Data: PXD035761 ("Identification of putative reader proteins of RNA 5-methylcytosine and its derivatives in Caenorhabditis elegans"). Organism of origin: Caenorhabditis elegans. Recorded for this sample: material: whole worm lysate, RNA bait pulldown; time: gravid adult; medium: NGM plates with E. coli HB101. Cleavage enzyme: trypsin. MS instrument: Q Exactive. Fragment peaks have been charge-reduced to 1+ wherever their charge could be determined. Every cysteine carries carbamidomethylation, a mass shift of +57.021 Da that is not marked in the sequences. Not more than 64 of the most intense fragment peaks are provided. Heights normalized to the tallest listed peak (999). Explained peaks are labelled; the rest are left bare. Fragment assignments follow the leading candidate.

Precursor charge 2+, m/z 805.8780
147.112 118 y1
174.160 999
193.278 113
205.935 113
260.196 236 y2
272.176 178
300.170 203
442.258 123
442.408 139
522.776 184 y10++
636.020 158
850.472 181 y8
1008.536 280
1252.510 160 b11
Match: (-17.03)-QYYEGHFTGEGVLK - 90%
Molecular formula: C75H103N17O23 | Calculated monoisotopic mass: 1609.7413 Da | Mass error: +0.1 ppm | Explained intensity: 28% | Backbone bonds with an ion: 5 of 13 | Protein: Exportin-2 (xpo-2, Q965V4) | Position in protein: 322-335 | Taxon: Caenorhabditis elegans | Observed mass: 1609.741 Da | Order not fixed by the main ion series: Q1-E4, G5-H6, F7-G11